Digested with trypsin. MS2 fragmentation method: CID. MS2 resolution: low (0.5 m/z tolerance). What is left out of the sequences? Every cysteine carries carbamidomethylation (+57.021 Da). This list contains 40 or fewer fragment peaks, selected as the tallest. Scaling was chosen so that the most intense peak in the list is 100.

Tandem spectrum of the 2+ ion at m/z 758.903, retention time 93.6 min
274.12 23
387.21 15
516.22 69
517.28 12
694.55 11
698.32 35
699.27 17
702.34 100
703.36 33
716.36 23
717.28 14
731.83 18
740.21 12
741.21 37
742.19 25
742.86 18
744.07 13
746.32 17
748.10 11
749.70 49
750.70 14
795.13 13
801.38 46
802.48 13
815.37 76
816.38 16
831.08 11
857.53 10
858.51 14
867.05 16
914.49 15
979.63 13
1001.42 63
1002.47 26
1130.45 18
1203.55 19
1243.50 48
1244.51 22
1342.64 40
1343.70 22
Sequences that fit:
* (+42.01)-ATVSDSLVWELVR (near certain)
Modified residues: acetylation on the N-terminus
Calculated monoisotopic mass: 1515.7933 Da
Bond coverage: 8 of 12
Stretches of unproven order: A1-V3, S4-S6
Interpreted peaks: 702.34 is y5; 815.37 is b8; 516.22 is y4; 1001.42 is y8 or b9; 749.70 is p-H2O²⁺; 1243.50 is b11; 801.38 is y6; 1342.64 is b12; 698.32 is b7-H2O; 703.36 is y5 M+1; 274.12 is y2; 716.36 is b7; 1343.70 is b12 M+1; 1244.51 is b11 M+1; 1203.55 is y10; 1130.45 is b10; 699.27 is b7-H2O M+1; 816.38 is b8 M+1; 914.49 is y7; 387.21 is y3; 802.48 is y6 M+1; 517.28 is y4 M+1